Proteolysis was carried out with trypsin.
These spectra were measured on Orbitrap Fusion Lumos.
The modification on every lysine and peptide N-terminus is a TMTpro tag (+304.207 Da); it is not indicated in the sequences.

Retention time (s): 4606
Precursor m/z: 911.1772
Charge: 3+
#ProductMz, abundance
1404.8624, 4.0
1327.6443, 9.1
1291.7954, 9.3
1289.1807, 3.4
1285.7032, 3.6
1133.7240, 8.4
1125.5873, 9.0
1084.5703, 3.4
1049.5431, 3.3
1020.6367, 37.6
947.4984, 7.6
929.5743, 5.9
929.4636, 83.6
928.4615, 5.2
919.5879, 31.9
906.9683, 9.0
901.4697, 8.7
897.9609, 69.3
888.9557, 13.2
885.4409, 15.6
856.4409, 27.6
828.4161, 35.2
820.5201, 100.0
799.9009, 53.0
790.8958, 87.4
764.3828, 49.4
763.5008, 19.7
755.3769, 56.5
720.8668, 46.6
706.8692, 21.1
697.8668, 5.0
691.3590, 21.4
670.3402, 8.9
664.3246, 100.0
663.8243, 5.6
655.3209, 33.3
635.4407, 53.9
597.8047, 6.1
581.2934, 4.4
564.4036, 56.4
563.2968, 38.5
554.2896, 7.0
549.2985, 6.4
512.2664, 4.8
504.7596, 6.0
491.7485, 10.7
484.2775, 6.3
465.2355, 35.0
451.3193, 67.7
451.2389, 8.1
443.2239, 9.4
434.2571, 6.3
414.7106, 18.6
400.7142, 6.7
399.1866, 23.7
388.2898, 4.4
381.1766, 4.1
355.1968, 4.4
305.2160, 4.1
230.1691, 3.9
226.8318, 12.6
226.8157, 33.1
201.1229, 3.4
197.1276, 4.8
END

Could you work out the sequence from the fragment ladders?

At charge 3+, a precursor m/z of 911.1772 gives a neutral mass of 2730.510 Da.

y series, read from the C-terminus, starting from water plus a proton (19.018):
y1 451.3193: +432.3015 = K(+304.21)
y2 564.4036: +113.0843 = L/I
y3 635.4407: +71.0371 = A
y4 763.5008: +128.0601 = Q
y5 820.5201: +57.0193 = G
y6 919.5879: +99.0678 = V
y7 1020.6367: +101.0488 = T
y8 1133.7240: +113.0873 = L/I
y10 1291.7954: +158.0714 = possibly A + S, or G + T (order not shown)
y11 1404.8624: +113.0670 = L/I
From the last y ion up to MH+: 1326.65 = a gap, left open

b-ion ladder, read starting at the N-terminus, from a single proton (1.007):
b1 434.2571: +433.2498 = E with the terminal +304.21
b2 563.2968: +129.0397 = E
b3 691.3590: +128.0622 = Q
b4 828.4161: +137.0571 = H
b5 929.4636: +101.0475 = T
b7 1125.5873: +196.1237 = possibly P + V (order not shown)
b9 1327.6443: +202.0570 = possibly D + S (order not shown)

Putting the steps together: EEQHT{196.1237}{202.0570}L{158.0714}LTVGQALK. This is not a full sequence. Any L could be I.

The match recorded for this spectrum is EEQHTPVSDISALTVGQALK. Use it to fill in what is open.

196.1237: PV, 196.121 by calculation
202.0570: SD, 202.059 by calculation
158.0714: SA, 158.069 by calculation
Total: 2730.505 Da calculated, 2730.510 Da from the precursor.

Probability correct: 0.99
Marked peaks: 197.1276 = int(PV) | 201.1229 = int(IS) | 305.2160 = tag ion | 399.1866 = int(PVSD) | 414.7106 = b4++ | 434.2571 = b1 | 451.3193 = y1 | 465.2355 = b5++ | 504.7596 = b6-H2O++ | 554.2896 = b7-H2O++ | 563.2968 = b2 | 564.4036 = y2 | 597.8047 = b8-H2O++ | 635.4407 = y3 | 655.3209 = b9-H2O++ | 664.3246 = b9++ | 691.3590 = b3 | 720.8668 = b10++ | 755.3769 = b11-H2O++ | 763.5008 = y4 | 764.3828 = b11++ | 790.8958 = b12-H2O++ | 799.9009 = b12++ | 820.5201 = y5 | 828.4161 = b4 | 856.4409 = b13++ | 897.9609 = b14-H2O++ | 901.4697 = a5 | 906.9683 = b14++ | 919.5879 = y6 | 929.4636 = b5 | 947.4984 = b15-H2O++ | 1020.6367 = y7 | 1125.5873 = b7 | 1133.7240 = y8 | 1291.7954 = y10 | 1327.6443 = b9 | 1404.8624 = y11